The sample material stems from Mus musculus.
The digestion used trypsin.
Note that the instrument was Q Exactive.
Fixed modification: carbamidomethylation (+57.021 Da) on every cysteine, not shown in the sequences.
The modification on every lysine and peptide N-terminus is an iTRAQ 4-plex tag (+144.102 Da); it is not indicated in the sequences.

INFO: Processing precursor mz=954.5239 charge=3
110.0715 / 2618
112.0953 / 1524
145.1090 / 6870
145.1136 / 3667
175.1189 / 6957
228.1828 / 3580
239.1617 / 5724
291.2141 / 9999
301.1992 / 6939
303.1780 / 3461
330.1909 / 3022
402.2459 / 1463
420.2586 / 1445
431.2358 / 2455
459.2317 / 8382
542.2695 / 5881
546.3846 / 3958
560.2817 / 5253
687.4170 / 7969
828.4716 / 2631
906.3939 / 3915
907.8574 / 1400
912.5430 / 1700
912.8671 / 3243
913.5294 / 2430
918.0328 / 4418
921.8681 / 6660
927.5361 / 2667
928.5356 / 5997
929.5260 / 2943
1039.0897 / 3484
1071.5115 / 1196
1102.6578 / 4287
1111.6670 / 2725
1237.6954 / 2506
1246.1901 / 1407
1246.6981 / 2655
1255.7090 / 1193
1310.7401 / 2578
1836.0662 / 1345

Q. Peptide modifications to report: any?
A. Yes, this peptide has phosphorylation on S15.

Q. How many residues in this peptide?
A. The peptide is 20 residues long.

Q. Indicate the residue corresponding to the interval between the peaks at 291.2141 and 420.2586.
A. The gap comes to 129.0445. The residue that fits is glutamate (E), residue mass 129.0426.

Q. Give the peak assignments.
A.
291.2141,y1
459.2317,b3
687.4170,y5
145.1090,intact tag
921.8681,parent-H3PO4^3
542.2695,b4-H2O
560.2817,b4
1102.6578,y16-H3PO4^2
1039.0897,b15-H3PO4^2
330.1909,b2
929.5260,b6
828.4716,b11^2
1237.6954,y10-H3PO4
431.2358,a3
912.5430,y7-H3PO4
402.2459,y2-H2O
420.2586,y2

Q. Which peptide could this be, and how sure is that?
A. ANETPKPVEKEVPRS[+79.9663]PGIEK
Est. probability: 99%

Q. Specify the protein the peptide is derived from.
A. Protein PRRC2B (Prrc2b, Q7TPM1), residues 541 to 560.

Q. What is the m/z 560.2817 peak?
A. m/z 560.2817 is identified as b4, representing the first 4 residues (ANET), charge 1+.

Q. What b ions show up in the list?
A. b2, b3, b4, b6 and b11.

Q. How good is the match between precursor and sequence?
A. theoretical_mz=954.5255; error=-1.7 ppm.